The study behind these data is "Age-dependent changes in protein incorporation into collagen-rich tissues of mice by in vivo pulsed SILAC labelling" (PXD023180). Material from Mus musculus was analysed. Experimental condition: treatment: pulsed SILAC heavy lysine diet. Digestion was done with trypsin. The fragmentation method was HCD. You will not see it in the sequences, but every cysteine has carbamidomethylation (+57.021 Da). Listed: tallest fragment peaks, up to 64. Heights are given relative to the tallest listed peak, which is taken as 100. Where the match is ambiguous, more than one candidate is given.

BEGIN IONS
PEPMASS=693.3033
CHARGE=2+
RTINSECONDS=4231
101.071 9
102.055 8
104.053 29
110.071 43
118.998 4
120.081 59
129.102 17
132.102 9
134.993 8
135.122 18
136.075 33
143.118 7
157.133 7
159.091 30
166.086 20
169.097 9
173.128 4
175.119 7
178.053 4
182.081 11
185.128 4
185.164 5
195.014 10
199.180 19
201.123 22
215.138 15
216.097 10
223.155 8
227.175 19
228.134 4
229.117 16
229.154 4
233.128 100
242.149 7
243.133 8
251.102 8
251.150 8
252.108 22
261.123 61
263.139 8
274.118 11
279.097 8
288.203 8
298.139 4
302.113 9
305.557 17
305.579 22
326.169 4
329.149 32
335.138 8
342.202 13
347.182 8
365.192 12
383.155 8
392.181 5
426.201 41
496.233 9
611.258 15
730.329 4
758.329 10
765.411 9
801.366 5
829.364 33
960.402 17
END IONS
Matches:
#1 HNIMDFAMPYF - confident
Mass error: -1.7 ppm; Explained intensity: 39%; Bonds covered: 9 of 10; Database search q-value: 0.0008; Measured neutral mass: 1384.592 Da; Cleavage: one end was not made by the enzyme; Order taken from the database: H1-N2
Assigned peaks:
- 166.086: y1
- 329.149: y2
- 426.201: y3
- 252.108: b2
- 365.192: b3
- 496.233: b4
- 611.258: b5
- 758.329: b6
- 829.364: b7
- 960.402: b8
- 347.182: b3-H2O
- 730.329: a6
- 801.366: a7
- 104.053: immonium M
- 110.071: immonium H
- 120.081: immonium F
- 136.075: immonium Y